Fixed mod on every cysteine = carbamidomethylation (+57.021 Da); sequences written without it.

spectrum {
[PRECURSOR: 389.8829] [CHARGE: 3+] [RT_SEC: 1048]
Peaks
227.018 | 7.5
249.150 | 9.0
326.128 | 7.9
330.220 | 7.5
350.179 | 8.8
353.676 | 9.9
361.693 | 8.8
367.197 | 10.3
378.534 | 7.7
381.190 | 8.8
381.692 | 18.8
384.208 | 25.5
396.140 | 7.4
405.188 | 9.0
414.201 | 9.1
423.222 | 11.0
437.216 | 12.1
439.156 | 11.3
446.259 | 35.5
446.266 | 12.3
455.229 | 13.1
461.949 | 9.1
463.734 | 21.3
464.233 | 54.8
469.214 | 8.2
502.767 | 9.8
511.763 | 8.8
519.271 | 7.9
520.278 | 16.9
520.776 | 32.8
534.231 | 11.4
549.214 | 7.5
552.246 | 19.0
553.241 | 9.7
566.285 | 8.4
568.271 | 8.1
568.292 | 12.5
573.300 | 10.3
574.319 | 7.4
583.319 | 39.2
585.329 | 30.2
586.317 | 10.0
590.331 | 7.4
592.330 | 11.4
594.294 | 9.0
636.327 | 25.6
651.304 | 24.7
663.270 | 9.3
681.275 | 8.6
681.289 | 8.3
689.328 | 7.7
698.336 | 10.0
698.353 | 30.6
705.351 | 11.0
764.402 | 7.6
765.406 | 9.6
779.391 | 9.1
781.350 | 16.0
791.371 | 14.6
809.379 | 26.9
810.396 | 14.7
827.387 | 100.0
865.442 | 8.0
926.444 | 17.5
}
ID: KLVEDHGIEK, very high, 99%
Precursor mass error: -2.3 ppm | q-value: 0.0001 | Protein's organism: Candidatus Lokiarchaeum | Precursor neutral mass: 1166.627 Da | Stretches of unproven order: I8-K10
Matched peaks: 827.387 (y_7) | 583.319 (y_5) | 446.259 (y_4) | 698.353 (y_6) | 585.329 (b_5) | 809.379 (y_7-H2O) | 384.208 (parent-NH3(3+)) | 463.734 (y_8(2+)) | 381.692 (b_7-NH3(2+)) | 926.444 (y_8) | 520.278 (y_9(2+)) | 568.292 (b_5-NH3) | 437.216 (internal HGIE) | 439.156 (internal EDHG) | 705.351 (b_6-NH3) | 414.201 (y_7(2+)) | 779.391 (b_7) | 405.188 (y_7-H2O(2+)) | 361.693 (b_6(2+)) | 511.763 (y_9-NH3(2+)) | 566.285 (y_5-NH3)

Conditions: Organism of origin: Candidatus Lokiarchaeum ossiferum. Recorded for this sample: material: formaldehyde-crosslinked cell lysate; treatment: anti-Lokiactin antibody pull-down; extract: immunoprecipitation, on-bead digest. The proteins had been digested by trypsin. Spectra were acquired on timsTOF HT.